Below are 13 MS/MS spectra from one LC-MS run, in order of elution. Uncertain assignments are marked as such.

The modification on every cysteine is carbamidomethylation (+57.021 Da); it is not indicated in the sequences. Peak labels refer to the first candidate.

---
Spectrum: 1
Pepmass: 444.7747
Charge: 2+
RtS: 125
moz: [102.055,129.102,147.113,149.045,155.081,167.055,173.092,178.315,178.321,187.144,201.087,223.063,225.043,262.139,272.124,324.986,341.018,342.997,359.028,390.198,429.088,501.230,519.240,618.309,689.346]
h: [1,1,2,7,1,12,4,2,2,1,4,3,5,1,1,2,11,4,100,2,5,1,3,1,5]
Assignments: no assignments
Top hit: unidentified

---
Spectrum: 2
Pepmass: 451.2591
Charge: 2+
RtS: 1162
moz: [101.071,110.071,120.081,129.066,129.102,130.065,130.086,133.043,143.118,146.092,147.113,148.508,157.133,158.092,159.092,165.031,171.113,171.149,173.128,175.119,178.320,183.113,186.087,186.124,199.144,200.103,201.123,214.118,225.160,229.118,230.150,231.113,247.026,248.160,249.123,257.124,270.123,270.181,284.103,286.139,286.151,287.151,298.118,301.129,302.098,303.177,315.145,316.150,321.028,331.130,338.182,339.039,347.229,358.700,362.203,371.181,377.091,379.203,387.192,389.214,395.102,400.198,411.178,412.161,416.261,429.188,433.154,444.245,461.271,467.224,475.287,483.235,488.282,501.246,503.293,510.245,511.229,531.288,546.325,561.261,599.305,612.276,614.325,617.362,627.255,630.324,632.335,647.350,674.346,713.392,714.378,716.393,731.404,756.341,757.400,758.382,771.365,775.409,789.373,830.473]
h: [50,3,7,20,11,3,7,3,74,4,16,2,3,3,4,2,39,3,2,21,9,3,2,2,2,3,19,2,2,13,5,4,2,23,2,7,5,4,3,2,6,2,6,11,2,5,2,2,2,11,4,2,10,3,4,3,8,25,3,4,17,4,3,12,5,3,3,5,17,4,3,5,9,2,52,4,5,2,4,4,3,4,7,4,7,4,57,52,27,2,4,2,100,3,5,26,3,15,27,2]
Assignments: 129.102: y1-H2O | 130.086: y1-NH3 | 143.118: a2 | 147.113: y1 | 171.113: b2 | 230.150: y2-H2O | 248.160: y2 | 338.182: b4-H2O | 362.203: y3 | 475.287: y4 | 546.325: y5 | 617.362: y6 | 713.392: y7-H2O | 714.378: y7-NH3 | 731.404: y7
Top hit: GLNAAINTK
Confidence in the match: 98%
Likely co-fragmented peptide: GAQWNVTK, 2+, precursor 452.24. Ions: 129.066: b2 | 257.124: b3 | 347.229: y3 | 461.271: y4 | 647.350: y5 | 775.409: y6

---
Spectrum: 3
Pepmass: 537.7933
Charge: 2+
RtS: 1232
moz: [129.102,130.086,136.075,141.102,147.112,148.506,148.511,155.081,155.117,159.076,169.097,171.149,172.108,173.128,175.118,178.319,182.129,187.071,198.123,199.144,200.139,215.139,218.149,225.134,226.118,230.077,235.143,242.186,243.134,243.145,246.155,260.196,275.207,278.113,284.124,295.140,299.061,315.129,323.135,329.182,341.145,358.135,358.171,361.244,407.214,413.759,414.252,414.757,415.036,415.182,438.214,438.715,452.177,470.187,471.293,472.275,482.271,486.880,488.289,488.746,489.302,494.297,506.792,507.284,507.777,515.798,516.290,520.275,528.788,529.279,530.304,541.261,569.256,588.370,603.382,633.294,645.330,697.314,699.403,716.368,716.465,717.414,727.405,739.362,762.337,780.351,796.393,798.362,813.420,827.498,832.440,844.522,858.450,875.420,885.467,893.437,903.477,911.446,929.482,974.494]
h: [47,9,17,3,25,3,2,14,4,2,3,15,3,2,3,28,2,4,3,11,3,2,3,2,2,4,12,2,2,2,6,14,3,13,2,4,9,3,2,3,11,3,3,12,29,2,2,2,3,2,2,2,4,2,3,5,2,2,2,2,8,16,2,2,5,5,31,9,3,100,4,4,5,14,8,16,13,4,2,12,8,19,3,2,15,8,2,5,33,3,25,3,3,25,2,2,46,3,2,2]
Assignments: no assignments
Top hit: unassigned

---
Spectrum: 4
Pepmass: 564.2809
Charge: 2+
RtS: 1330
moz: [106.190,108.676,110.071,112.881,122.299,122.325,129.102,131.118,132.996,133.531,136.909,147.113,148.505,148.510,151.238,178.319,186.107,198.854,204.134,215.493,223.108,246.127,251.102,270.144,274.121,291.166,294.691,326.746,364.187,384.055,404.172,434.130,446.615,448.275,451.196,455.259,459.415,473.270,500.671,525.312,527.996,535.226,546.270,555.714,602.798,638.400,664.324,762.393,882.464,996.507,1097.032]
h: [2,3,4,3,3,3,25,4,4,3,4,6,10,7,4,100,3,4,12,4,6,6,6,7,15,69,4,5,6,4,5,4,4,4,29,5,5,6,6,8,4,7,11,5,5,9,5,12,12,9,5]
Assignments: 110.071: imm. H | 129.102: y1-H2O | 147.113: y1 | 525.312: y4 | 638.400: y5 | 882.464: y7 | 996.507: y8
Top hit: MNDELQHLK
Confidence in the match: 85%

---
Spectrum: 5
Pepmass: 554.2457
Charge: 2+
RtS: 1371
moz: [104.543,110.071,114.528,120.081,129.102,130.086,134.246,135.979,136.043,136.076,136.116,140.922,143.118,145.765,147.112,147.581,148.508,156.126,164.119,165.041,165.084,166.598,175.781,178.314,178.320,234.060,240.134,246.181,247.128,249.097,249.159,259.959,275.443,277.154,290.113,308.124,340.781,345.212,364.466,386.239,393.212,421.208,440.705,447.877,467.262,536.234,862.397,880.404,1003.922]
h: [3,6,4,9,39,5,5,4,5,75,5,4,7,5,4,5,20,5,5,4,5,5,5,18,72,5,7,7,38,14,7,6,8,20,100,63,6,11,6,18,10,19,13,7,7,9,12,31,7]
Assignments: no assignments
Top hit: unknown

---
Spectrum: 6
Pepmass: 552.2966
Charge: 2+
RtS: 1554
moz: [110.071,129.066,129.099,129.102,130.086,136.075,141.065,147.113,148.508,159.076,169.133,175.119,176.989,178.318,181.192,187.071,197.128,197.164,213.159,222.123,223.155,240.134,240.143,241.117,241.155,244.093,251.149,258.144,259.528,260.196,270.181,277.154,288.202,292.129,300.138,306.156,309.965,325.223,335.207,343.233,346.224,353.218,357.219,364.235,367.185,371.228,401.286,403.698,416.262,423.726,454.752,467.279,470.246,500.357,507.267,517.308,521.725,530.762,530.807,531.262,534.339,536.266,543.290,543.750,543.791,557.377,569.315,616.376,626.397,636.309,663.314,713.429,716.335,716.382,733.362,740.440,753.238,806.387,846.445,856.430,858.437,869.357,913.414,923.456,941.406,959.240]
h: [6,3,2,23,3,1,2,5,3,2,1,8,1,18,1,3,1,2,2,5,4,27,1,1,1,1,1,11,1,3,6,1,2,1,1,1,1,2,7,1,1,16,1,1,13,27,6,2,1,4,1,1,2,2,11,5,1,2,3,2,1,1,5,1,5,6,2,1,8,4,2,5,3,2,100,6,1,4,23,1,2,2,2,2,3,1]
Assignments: 159.076: int EG-CO | 175.119: y1 | 187.071: int EG | 240.134: b2-H2O | 241.117: b2-NH3 | 258.144: b2 | 343.233: a3 | 353.218: b3-H2O | 367.185: y6 2+ | 371.228: b3 | 423.726: y7 2+ | 507.267: y4 | 543.290: p-H2O 2+ | 543.791: p-H2O 2+ iso1 | 636.309: y5 | 716.335: y6-NH3 | 733.362: y6 | 846.445: y7
Top hit: EKLPEGFQR
Confidence in the match: 85%

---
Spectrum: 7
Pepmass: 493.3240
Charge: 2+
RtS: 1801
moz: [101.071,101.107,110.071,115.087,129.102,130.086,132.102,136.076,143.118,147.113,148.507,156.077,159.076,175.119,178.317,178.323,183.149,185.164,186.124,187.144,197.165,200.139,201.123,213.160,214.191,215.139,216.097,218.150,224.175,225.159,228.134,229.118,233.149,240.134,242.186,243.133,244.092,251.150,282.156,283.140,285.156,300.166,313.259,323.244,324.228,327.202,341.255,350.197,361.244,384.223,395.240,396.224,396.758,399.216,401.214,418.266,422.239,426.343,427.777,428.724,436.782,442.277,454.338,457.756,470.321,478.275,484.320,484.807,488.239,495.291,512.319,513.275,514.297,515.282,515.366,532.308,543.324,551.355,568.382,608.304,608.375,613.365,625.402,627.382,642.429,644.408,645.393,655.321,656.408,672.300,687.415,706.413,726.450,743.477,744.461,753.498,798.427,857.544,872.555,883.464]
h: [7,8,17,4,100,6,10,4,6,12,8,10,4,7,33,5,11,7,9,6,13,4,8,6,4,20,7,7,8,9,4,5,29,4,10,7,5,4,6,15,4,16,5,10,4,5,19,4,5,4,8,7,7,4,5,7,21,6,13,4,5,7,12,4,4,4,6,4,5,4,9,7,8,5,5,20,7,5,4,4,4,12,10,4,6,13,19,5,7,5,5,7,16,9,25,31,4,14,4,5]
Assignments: 101.107: a1 | 129.102: y1-H2O | 130.086: y1-NH3 | 147.113: y1 | 214.191: a2 | 224.175: b2-H2O | 225.159: b2-NH3 | 242.186: b2 | 395.240: b4-H2O | 396.224: b4-NH3 | 484.320: p-H2O 2+ | 484.807: p-NH3 2+ | 613.365: b6 | 726.450: b7 | 744.461: y7 | 857.544: y8
Top hit: KIGNSILIK
Confidence in the match: 80%

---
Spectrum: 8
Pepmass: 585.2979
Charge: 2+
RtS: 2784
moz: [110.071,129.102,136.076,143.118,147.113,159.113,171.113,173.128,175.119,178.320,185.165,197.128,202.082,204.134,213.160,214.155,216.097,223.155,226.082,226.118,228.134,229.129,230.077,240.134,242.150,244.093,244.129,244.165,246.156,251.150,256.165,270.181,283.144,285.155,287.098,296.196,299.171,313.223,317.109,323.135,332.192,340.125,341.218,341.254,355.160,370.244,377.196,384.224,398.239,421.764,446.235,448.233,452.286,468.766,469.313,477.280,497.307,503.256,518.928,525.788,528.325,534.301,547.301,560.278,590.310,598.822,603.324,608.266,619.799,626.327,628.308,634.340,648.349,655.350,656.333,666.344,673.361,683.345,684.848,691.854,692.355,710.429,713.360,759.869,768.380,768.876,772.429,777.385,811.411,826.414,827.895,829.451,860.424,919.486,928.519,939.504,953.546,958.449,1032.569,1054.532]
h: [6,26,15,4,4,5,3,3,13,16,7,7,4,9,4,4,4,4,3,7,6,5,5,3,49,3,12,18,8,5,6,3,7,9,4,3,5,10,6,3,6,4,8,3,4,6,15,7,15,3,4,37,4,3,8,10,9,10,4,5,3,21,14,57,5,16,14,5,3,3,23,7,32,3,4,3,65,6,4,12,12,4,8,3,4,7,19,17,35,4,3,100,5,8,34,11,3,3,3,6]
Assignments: no assignments
Top hit: unknown
Seems to contain ions of: GAIVGVIGGNGAGK, 2+, precursor 585.34. Ions: 147.113: y1 | 204.134: y2 | 242.150: b3 | 332.192: y4 | 341.218: b4 | 398.239: b5 | 446.235: y5 | 497.307: b6 | 503.256: y6 | 560.278: y7 | 673.361: y8 | 772.429: y9 | 829.451: y10 | 928.519: y11

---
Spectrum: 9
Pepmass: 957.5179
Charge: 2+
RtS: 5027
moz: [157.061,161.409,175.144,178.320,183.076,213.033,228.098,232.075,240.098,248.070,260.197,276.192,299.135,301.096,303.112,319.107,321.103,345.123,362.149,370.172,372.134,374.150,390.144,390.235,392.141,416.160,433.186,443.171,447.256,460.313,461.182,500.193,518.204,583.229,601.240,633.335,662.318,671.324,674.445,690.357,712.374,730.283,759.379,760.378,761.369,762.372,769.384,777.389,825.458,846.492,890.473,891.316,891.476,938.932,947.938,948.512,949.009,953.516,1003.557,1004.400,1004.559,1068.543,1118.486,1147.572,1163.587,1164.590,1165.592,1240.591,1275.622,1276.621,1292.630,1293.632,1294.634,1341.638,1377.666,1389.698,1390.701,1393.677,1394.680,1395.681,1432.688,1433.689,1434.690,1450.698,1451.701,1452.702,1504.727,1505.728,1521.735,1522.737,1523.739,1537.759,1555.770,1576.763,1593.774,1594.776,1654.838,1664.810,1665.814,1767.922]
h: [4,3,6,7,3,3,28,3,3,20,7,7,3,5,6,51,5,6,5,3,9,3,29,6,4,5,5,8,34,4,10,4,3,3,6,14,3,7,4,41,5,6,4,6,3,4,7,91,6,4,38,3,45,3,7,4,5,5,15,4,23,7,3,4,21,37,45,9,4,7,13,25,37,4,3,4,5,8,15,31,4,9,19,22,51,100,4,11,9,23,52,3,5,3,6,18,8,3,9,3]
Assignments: no assignments
Top hit: unknown

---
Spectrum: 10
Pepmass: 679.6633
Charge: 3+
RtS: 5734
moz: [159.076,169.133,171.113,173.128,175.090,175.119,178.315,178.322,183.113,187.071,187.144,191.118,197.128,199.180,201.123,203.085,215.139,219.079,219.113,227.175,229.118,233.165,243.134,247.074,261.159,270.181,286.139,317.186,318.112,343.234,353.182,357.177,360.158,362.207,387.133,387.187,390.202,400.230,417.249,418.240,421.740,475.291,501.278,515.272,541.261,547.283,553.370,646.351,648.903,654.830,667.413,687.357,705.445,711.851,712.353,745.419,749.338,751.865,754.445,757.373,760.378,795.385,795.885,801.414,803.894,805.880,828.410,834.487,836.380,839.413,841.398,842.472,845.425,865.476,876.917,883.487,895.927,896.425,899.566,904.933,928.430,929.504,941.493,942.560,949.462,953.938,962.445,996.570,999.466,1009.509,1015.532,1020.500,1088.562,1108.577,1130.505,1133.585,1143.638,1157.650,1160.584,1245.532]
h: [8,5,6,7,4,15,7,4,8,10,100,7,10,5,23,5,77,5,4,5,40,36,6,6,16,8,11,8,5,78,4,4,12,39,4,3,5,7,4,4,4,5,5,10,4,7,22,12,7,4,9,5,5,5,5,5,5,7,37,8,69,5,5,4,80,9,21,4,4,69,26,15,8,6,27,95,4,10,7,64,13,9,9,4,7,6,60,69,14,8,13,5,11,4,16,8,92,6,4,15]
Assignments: 175.119: y1 | 201.123: a2 | 229.118: b2 | 318.112: int DMA | 360.158: b3 | 515.272: int MNLR | 654.830: y10 2+ | 711.851: y11 2+ | 712.353: y11 2+ iso1 | 751.865: y12-NH3 2+ | 760.378: y12 2+ | 795.385: y13-NH3 2+ | 795.885: y13-NH3 2+ iso1 | 803.894: y13 2+ | 839.413: y14 2+ | 841.398: b15-H2O 2+ | 895.927: y15-H2O 2+ | 896.425: y15-NH3 2+ | 904.933: y15 2+ | 953.938: y16-NH3 2+ | 962.445: y16 2+ | 1160.584: y9-NH3
Top hit: IDMASPNMNLRDPIMYR
Confidence in the match: 98%
Likely co-fragmented peptide: TLFIESNPIPVK, 2+, precursor 679.39. Ions: 215.139: b2 | 343.234: y3 | 362.207: b3 | 475.291: b4 | 553.370: y5 | 667.413: y6 | 754.445: y7 | 883.487: y8 | 996.570: y9 | 1143.638: y10

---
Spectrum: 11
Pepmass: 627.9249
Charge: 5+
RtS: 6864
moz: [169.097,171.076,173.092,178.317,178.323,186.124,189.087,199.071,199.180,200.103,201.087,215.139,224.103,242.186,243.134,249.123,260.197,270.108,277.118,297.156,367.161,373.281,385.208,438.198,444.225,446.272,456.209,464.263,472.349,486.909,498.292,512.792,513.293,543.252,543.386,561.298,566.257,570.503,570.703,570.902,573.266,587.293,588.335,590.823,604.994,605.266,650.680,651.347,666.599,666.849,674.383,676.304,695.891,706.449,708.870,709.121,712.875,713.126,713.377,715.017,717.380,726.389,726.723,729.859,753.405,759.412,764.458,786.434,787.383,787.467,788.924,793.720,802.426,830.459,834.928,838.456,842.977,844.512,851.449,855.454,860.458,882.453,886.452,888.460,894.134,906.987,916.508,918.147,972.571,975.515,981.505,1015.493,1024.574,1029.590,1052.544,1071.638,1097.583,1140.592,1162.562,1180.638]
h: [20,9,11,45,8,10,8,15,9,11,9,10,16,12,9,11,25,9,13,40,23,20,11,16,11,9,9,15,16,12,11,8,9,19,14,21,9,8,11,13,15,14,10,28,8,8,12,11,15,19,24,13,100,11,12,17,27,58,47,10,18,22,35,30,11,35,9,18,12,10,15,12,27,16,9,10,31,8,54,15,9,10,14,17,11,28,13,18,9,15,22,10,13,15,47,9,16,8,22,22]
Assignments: 189.087: a2 | 199.071: b2-H2O | 242.186: y2-H2O | 260.197: y2 | 270.108: b3-H2O | 297.156: int PAQ | 367.161: b4-H2O | 373.281: y3 | 438.198: b5-H2O | 444.225: int PAQF | 456.209: b5 | 464.263: y12 3+ | 472.349: y4 | 543.386: y5 | 566.257: b6-H2O | 570.503: y25 5+ | 570.703: y25 5+ iso1 | 570.902: y25 5+ iso2 | 573.266: int PAQFE | 590.823: y10 2+ | 604.994: y16 3+ | 650.680: y17 3+ | 695.891: y12 2+ | 706.449: y6 | 726.389: y19 3+ | 726.723: y19 3+ iso1 | 753.405: y13 2+ | 759.412: y20 3+ | 788.924: y14 2+ | 802.426: y21 3+ | 838.456: y15 2+ | 851.449: y22 3+ | 894.134: y23 3+ | 906.987: y16 2+ | 975.515: y17 2+ | 981.505: y8 | 1052.544: y9 | 1180.638: y10
Top hit: ESAPAQFEVNLHHVADPIKACDYAVLLK
Confidence in the match: 99%

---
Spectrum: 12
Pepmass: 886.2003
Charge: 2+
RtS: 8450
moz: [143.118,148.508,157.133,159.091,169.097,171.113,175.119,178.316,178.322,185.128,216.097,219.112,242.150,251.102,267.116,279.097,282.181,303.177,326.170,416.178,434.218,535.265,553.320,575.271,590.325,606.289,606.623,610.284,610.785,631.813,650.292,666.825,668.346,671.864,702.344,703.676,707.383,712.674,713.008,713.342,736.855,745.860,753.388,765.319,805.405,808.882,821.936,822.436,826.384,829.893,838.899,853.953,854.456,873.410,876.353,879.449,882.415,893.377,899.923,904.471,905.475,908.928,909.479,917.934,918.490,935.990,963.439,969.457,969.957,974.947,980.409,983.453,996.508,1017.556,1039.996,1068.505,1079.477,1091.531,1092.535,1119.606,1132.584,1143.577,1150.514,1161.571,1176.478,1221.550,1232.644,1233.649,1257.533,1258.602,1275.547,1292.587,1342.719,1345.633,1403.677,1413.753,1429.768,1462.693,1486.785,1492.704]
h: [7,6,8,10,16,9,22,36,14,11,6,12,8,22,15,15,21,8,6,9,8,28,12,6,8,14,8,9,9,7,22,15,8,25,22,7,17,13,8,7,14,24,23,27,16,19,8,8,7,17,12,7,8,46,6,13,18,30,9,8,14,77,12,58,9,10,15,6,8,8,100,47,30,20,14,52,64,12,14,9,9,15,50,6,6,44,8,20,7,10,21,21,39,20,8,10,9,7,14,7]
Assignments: no assignments
Top hit: none found
Seems to contain ions of: AAFEHAQAHQQLASWSAMLGLAAAVSQDDTMQR, 4+, precursor 885.93. Ions: 175.119: y1 | 303.177: y2 | 434.218: y3 | 535.265: y4 | 650.292: y5 | 765.319: y6 | 826.384: b8 | 893.377: y7 | 963.439: b9 | 980.409: y8 | 1079.477: y9 | 1150.514: y10 | 1221.550: y11 | 1292.587: y12 | 1403.677: b13 | 1462.693: y14

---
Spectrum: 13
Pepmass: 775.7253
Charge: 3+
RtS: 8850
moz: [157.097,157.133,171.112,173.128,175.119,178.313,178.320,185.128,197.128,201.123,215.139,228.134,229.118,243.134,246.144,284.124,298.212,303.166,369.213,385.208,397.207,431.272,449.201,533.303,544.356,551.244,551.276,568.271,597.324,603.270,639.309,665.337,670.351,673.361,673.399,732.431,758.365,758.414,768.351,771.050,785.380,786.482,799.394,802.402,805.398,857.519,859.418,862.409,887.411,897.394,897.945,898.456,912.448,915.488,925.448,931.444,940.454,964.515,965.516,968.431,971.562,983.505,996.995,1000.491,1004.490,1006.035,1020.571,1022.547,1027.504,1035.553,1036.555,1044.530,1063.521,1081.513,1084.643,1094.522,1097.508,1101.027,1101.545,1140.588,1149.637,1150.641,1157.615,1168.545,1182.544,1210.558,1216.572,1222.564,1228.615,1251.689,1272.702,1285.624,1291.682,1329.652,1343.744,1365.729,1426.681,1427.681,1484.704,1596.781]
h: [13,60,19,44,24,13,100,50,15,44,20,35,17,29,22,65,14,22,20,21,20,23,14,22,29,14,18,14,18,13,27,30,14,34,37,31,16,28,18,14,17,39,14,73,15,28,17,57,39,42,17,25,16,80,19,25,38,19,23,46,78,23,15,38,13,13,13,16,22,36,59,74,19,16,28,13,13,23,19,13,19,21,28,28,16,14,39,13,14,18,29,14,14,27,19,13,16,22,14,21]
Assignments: 173.128: a2 | 201.123: b2 | 228.134: y2-H2O | 229.118: y2-NH3 | 246.144: y2 | 284.124: int PAD | 303.166: y3 | 369.213: b4 | 385.208: y4-NH3 | 397.207: int PADL | 568.271: int PADLGN | 597.324: b6 | 670.351: y12-H2O 2+ | 673.361: y6 | 785.380: y7-NH3 | 802.402: y7 | 898.456: y8-NH3 | 915.488: y8 | 1027.504: y9-NH3 | 1044.530: y9 | 1097.508: b11 | 1140.588: y10-NH3 | 1157.615: y10 | 1168.545: b12
Top hit: VTPADLGNAEEALELERDVGLN
Confidence in the match: 99%

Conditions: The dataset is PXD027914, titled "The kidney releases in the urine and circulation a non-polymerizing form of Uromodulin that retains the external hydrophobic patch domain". Recorded for this sample: organism: Homo sapiens; method: Orbitrap Fusion Lumos, trypsin digest, EThcD. The protease used was trypsin. Peptide fragmentation: HCD.